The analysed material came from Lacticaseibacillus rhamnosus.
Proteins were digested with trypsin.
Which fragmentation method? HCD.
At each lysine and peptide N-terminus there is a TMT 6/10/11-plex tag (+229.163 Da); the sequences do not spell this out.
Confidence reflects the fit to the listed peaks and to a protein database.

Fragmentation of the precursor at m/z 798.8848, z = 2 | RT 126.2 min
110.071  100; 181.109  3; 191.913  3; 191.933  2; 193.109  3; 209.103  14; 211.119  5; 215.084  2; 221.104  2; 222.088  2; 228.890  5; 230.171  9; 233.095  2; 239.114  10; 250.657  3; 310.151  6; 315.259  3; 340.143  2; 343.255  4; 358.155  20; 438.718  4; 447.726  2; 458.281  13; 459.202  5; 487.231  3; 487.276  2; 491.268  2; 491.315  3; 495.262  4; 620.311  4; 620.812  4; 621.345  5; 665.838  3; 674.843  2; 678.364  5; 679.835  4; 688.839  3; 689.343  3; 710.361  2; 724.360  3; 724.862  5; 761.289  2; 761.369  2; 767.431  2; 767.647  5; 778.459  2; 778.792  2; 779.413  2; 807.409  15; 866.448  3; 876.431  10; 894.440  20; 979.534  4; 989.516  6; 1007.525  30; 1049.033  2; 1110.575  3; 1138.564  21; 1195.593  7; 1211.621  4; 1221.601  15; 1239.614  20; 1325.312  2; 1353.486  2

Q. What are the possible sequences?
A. LDYGESLMTHAM
ID confidence: firm
Alternative assignments: none

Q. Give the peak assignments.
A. 358.155 = y3, 459.202 = y4, 343.255 = b1, 458.281 = b2, 621.345 = b3, 678.364 = b4, 807.409 = b5, 894.440 = b6, 1007.525 = b7, 1138.564 = b8, 1239.614 = b9, 688.839 = b10^2+, 724.360 = b11^2+, 340.143 = y3-H2O, 876.431 = b6-H2O, 989.516 = b7-H2O, 1221.601 = b9-H2O, 679.835 = b10-H2O^2+, 315.259 = a1, 779.413 = a5, 866.448 = a6, 979.534 = a7, 1110.575 = a8, 1211.621 = a9, 181.109 = int HA-CO, 209.103 = int HA, 211.119 = int TH-CO, 215.084 = int MT-H2O, 221.104 = int TH-H2O, 233.095 = int MT, 239.114 = int TH, 310.151 = int THA, 110.071 = imm. H, 230.171 = whole tag, 689.343 = b10^2+ isotope, 724.862 = b11^2+ isotope